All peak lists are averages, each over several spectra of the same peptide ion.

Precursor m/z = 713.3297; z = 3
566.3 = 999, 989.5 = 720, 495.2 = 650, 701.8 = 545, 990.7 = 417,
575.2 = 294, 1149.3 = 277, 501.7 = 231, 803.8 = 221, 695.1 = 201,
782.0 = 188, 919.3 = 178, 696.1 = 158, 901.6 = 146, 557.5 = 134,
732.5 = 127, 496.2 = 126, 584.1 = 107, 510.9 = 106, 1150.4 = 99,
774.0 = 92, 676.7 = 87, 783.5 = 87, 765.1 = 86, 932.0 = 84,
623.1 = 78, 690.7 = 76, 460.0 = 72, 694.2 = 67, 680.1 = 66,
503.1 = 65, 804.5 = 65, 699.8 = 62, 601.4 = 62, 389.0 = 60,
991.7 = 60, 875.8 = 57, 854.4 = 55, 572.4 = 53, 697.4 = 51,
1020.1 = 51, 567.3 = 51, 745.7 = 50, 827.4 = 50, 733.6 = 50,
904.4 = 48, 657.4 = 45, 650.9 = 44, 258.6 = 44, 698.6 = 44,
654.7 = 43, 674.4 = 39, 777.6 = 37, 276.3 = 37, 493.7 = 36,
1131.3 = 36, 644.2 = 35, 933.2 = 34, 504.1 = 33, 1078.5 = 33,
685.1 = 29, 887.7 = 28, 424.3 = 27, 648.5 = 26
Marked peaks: 674.4 is y5; 989.5 is y8; 495.2 is y8²⁺; 803.8 is y14²⁺; 919.3 is b8; 510.9 is b9²⁺; 1149.3 is b10; 697.4 is b12²⁺; 932.0 is b16²⁺; 644.2 is b5-H2O; 501.7 is b9-H2O²⁺; 566.3 is b10-H2O²⁺; 575.2 is y4 or b10²⁺; 1150.4 is b10 13C
Best match: QQEM[Oxidation]EAADTEPFAVWLEK (99%)
Modified residues: oxidation on M4 | Theoretical neutral mass: 2136.9674 Da | Intensity explained: 48% | Protein match: Glutamate--cysteine ligase (gshA, P0A6W9) | Species: Escherichia coli | Residues whose order the peaks leave open: Q1-M4, E5-D8, P11-F12, V14-L16, E17-K18

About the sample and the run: Derived from Escherichia coli. Precursors were fragmented using CID. MS2 resolution: low (0.5 m/z tolerance).